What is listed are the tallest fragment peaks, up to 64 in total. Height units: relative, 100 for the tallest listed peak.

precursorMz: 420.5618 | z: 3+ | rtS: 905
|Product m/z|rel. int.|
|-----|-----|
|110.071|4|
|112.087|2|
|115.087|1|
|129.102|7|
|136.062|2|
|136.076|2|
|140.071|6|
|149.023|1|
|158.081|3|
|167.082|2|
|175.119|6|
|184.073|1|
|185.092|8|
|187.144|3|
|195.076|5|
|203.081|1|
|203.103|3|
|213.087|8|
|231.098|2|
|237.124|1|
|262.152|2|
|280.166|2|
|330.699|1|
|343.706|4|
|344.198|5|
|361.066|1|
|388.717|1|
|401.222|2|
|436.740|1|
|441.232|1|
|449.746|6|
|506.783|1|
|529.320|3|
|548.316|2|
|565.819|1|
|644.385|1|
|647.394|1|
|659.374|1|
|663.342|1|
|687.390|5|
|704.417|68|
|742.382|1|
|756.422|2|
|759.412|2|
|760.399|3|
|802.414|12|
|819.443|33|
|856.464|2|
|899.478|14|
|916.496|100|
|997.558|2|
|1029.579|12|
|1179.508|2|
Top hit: ETLPDGTKRSR (confidence 99%)
Molecular formula: C51H90N18O19 | Calculated monoisotopic mass: 1258.6630 Da | Explained intensity: 76% | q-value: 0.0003 | Protein: PHD finger protein 14 (PHF14, O94880) | Observed mass: 1258.664 Da | Order not fixed by the main ion series: T7-R9
Fragment annotation: 112.087 [immonium R-NH3]; 175.119 [y_1]; 203.103 [a_2]; 213.087 [b_2-H2O]; 231.098 [b_2]; 262.152 [y_2]; 343.706 [y_6-H2O²⁺]; 344.198 [y_6-NH3²⁺]; 401.222 [y_3-NH3]; 441.232 [b_4]; 449.746 [y_8-H2O²⁺]; 506.783 [y_9-NH3²⁺]; 529.320 [y_4-NH3]; 565.819 [y_10²⁺]; 647.394 [y_5]; 687.390 [y_6-NH3]; 704.417 [y_6]; 802.414 [y_7-NH3]; 819.443 [y_7]; 916.496 [y_8]; 1029.579 [y_9]

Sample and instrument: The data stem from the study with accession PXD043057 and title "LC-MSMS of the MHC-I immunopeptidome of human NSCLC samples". Taxonomy: Homo sapiens. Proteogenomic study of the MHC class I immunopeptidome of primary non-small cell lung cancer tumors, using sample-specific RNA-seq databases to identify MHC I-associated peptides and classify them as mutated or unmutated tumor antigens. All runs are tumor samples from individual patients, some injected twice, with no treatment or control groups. No digest: the peptides were measured without adding a protease. Spectrometer: orbitrap.